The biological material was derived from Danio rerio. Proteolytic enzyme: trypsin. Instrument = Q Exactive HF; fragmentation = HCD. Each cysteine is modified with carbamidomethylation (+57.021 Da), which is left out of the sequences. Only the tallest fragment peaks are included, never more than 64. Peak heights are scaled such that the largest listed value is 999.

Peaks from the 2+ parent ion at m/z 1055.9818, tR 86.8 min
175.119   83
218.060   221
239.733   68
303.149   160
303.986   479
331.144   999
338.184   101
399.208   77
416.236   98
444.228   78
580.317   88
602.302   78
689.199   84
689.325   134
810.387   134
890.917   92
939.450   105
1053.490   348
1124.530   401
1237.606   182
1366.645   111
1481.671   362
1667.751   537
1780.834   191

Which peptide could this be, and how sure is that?
CGILGEDELANETEELYR
Est. probability: 99%

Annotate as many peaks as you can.
175.119: y1, 218.060: b2, 303.149: a3, 331.144: b3, 338.184: y2, 416.236: a4, 444.228: b4, 580.317: y4, 810.387: y6, 890.917: y15 2+, 939.450: y7, 1053.490: y8, 1124.530: y9, 1237.606: y10, 1366.645: y11, 1481.671: y12, 1667.751: y14, 1780.834: y15